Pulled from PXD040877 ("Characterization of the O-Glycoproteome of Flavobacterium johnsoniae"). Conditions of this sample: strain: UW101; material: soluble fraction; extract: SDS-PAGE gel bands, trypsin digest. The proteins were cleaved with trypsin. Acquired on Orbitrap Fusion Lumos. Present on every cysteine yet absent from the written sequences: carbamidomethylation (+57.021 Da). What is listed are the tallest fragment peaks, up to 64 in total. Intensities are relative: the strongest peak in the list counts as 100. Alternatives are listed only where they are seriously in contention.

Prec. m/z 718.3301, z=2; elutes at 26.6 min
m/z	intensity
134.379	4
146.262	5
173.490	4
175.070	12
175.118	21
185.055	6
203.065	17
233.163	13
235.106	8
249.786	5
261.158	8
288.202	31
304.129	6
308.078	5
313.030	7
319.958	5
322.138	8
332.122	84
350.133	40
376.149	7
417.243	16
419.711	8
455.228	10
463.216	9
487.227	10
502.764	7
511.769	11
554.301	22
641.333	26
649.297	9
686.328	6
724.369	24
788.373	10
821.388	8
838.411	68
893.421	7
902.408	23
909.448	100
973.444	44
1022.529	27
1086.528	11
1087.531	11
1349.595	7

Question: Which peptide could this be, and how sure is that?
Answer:
1) DSFLANM[+15.9949]SHEIR 90%
2) SDFLANM[+15.9949]SHEIR 5%
Another sequence also explains some of the peaks.

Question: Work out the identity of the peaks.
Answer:
175.070  a2
175.118  y1
185.055  b2-H2O
203.065  b2
233.163  internal-FL-CO
235.106  internal-SF
261.158  internal-FL
288.202  y2
322.138  a3
332.122  b3-H2O
350.133  b3
417.243  y3
455.228  y8-CH4SO++
463.216  b4
487.227  y8++
554.301  y4
641.333  y5
686.328  precursor-CH4SO++
724.369  y6-CH4SO
788.373  y6
838.411  y7-CH4SO
902.408  y7
909.448  y8-CH4SO
973.444  y8
1022.529  y9-CH4SO
1086.528  y9
1087.531  y9 iso1

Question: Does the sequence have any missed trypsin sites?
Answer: Count: 0.

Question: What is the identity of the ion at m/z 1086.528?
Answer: The ion y9 gives the peak at m/z 1086.528; it corresponds to the last 9 residues (LANMSHEIR), charge 1+.